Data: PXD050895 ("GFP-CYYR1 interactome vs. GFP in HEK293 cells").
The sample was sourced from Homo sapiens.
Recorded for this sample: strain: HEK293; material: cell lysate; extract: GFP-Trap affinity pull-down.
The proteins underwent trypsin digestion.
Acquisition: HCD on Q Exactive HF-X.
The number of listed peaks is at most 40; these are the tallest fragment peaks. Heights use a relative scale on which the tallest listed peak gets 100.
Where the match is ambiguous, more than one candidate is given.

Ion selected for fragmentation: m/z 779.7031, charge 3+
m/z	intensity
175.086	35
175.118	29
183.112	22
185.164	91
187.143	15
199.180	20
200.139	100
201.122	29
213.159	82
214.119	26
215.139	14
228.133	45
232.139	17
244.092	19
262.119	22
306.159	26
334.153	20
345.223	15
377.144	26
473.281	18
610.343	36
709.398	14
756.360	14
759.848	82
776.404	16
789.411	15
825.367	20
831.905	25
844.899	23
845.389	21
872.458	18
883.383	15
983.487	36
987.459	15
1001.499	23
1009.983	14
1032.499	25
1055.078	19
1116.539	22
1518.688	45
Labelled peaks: y1 +R 175.118, y2 +G 232.139, y3 +I 345.223, y4 +Q 473.281, y5 +H 610.343, y6 +V 709.398, y7 +Y 872.458, y8 +E 1001.499, y9 +D 1116.539, y13 1518.688, y13²⁺ 759.848, y14²⁺ +M 825.367, b2 +LV 213.159, y8-H2O 983.487, a2 185.164, internal-VN 214.119, internal-NF 262.119, internal-NFD 377.144
Rank 1: LVVNFDMPSSMDEYVHQIGR [0.99]
PTMs: none; Calculated mass: 2336.0929 Da; Mass error: -2.3 ppm; Matched intensity: 53%; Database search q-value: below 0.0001; Protein: Probable ATP-dependent RNA helicase DDX59 (DDX59, Q5T1V6); Protein positions: 516-535; Taxon: Homo sapiens; Measured neutral mass: 2336.087 Da